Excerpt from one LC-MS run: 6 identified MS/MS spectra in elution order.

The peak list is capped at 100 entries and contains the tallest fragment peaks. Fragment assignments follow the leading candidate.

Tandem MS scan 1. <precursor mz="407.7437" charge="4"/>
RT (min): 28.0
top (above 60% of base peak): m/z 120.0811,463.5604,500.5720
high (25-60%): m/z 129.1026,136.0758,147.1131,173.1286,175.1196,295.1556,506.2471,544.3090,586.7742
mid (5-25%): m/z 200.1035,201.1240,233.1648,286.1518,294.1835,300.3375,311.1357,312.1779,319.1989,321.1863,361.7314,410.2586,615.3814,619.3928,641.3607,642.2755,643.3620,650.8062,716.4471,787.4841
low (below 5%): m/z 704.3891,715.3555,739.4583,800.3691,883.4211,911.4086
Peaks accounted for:
173.1286: a2
147.1131: y1
129.1026: y1-H2O
544.3090: y5
201.1240: b2
410.2586: b8(2+)
312.1779: y6-H2O(2+)
641.3607: y6
321.1863: y6(2+)
319.1989: y3
361.7314: b7(2+)
Top candidate: SIKKPAPPPAPPQATK
ID confidence: 90%
Other contenders: -

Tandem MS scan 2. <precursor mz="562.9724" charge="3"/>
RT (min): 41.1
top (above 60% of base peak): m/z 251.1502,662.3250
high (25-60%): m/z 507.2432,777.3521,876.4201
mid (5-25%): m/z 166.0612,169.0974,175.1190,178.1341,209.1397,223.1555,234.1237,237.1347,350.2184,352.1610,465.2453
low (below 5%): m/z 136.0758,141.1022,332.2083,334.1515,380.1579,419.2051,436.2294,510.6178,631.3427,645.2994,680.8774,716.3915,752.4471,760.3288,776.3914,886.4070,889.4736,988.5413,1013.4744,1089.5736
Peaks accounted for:
175.1190: y1
436.2294: y7-H2O(2+)
776.3914: y6
631.3427: y11(2+)
889.4736: y7
680.8774: y12(2+)
716.3915: y13(2+)
1089.5736: y9
988.5413: y8
Top candidate: ASPAVTATVLSQEKER
ID confidence: 90%
Other contenders: -
Likely also present: LHVDPENFR/2 at m/z 563.79, with b2 251.1502, b3 350.2184, b4 465.2453, y5 662.3250, y6 777.3521, y7 876.4201, y8 1013.4744

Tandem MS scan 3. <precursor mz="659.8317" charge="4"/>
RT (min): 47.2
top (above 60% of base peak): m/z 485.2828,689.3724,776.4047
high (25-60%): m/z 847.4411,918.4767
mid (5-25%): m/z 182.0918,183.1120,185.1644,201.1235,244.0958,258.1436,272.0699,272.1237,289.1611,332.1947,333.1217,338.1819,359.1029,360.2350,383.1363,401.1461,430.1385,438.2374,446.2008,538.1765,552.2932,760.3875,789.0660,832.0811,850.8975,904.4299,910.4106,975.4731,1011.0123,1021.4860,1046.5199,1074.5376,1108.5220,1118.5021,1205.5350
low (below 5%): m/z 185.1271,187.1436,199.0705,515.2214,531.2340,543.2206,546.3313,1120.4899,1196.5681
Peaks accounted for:
776.4047: y13(2+)
789.0660: y21(3+)
1021.4860: y8-NH3
1046.5199: y18(2+)
832.0811: y22(3+)
910.4106: y7
1011.0123: y17(2+)
438.2374: y3
258.1436: y2-NH3
272.1237: b3
1196.5681: y10
Top candidate: AAESSVAPSREELLGTKEVEDYQK
ID confidence: 90%
Other contenders: -

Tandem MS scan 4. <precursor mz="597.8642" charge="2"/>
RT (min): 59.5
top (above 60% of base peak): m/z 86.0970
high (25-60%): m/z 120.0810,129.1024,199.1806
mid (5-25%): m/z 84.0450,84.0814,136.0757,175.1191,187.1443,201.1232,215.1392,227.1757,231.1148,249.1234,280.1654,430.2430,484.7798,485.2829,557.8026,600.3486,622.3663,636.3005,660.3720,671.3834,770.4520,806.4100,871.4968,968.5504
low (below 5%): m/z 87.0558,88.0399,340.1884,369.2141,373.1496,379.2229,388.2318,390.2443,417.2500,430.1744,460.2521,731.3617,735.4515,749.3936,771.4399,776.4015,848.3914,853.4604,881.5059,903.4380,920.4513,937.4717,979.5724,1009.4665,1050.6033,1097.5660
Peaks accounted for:
86.0970: immonium L/I
199.1806: a2
671.3834: y7
227.1757: b2
175.1191: y1
600.3486: y6
430.2430: y4
484.7798: y10(2+)
770.4520: y8
968.5504: y10
201.1232: internal TV
871.4968: y9
369.2141: internal PTVA
Top candidate: LLPTVAGIPASR
ID confidence: 99%
Other contenders: -

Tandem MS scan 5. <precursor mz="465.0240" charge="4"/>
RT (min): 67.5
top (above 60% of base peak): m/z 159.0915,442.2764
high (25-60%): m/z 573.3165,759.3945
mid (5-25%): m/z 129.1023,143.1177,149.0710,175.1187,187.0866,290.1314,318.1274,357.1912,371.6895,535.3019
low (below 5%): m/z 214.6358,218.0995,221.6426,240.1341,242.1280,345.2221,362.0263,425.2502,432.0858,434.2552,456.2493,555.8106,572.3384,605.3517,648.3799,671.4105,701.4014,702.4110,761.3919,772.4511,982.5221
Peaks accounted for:
535.3019: y4
175.1187: y1
648.3799: y5
555.8106: b10(2+)
434.2552: y3
240.1341: b2-H2O
605.3517: b11(2+)
Top candidate: KENGLRDILAVLTMKR
ID confidence: 90%
Other contenders: -
Likely also present: GLWMPLGR/2 at m/z 465.26, with y3 345.2221, b3 357.1912, y4 442.2764, y5 573.3165, y6 759.3945

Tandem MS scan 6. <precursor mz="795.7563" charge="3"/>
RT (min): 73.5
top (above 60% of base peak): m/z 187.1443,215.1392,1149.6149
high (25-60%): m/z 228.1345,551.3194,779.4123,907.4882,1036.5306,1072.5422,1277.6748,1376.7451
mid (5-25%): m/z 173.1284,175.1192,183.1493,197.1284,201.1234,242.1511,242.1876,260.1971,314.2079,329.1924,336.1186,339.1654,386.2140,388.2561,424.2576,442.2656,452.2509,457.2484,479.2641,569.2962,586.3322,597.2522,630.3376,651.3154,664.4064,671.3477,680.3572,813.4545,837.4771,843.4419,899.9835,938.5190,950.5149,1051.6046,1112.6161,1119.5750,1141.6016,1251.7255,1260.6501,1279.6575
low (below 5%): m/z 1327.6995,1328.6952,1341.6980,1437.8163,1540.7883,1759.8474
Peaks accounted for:
779.4123: y13(2+)
1072.5422: y18(2+)
907.4882: b8-H2O
843.4419: y14(2+)
899.9835: y15(2+)
175.1192: y1
950.5149: y16(2+)
386.2140: y3
242.1876: b2
569.2962: b5-H2O
1540.7883: y13-NH3
Top candidate: LKDETLQPFFEGLLPRDNPR
ID confidence: 90%
Other contenders: -

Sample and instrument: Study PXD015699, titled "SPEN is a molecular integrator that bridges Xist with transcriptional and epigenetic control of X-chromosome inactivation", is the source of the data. Sample from Mus musculus. The sample: material: nuclear extract; extract: GFP-trap immunoprecipitate. The peptides result from digestion with trypsin. Instrument = Q Exactive HF-X; fragmentation = HCD.